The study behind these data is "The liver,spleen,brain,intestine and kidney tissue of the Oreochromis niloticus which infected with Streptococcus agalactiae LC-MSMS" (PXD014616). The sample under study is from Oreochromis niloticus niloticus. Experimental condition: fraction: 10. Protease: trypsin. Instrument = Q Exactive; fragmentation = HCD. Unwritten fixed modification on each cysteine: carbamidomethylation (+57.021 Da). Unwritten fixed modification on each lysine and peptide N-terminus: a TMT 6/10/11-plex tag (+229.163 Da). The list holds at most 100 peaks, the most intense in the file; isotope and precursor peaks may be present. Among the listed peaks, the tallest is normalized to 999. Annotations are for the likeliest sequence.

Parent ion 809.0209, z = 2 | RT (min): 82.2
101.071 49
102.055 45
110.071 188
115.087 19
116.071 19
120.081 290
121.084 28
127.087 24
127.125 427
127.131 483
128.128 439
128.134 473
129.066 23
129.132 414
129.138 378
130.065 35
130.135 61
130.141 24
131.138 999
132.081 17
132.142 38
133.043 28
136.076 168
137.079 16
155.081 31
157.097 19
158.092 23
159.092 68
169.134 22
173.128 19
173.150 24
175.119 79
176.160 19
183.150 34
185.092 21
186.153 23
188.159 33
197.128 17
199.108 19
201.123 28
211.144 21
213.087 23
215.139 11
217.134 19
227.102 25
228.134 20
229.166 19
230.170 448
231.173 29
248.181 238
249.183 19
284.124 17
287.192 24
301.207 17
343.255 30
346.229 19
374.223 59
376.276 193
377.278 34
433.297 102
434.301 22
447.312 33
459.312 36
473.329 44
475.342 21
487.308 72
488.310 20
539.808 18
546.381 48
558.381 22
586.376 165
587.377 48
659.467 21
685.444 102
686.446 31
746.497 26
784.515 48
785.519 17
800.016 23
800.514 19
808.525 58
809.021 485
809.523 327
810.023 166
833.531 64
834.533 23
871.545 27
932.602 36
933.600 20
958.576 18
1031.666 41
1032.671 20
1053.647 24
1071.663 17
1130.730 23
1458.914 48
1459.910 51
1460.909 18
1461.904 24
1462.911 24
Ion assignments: y1 +K 376.276 | y2 +G 433.297 | y3 +L 546.381 | y4 +L 659.467 | y5 +S 746.497 | y6 +S 833.531 | y7 +V 932.602 | y8 +V 1031.666 | y9 +V 1130.730 | b1 +G 287.192 | b2 +S 374.223 | b3 +L 487.308 | b4 +V 586.376 | b5 +V 685.444 | b6 +V 784.515 | b7 +S 871.545 | b8 +S 958.576 | b9 +L 1071.663 | b9-18 1053.647 | a2 346.229 | a3 459.312 | a4 558.381 | precursor-18^2 800.016 | precursor^2 809.021 | tag ion 230.170 | tag reporter 127.125 | tag reporter 127.131 | tag reporter 128.128 | tag reporter 128.134 | tag reporter 129.132 | tag reporter 129.138 | tag reporter 130.135 | tag reporter 130.141 | tag reporter 131.138 | tag reporter 13C 132.142 | tag ion 13C 231.173 | y1 13C 377.278 | y2 13C 434.301 | b3 13C 488.310 | b4 13C 587.377 | b5 13C 686.446 | b6 13C 785.519 | precursor-18^2 13C 800.514 | precursor^2 13C 809.523 | precursor^2 13C2 810.023 | y6 13C 834.533 | y7 13C 933.600 | y8 13C 1032.671
What it could be:
1. GSLVVVSSLLGK - secure
Theoretical neutral mass: 1616.0278 Da | Share of listed intensity explained: 75% | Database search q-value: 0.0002 | Source protein: Hydroxysteroid (11-beta) dehydrogenase 1-like a (LOC100703009, A0A669BPX0) | Organism: Oreochromis niloticus | Observed mass: 1616.027 Da | Residues whose order the peaks leave open: none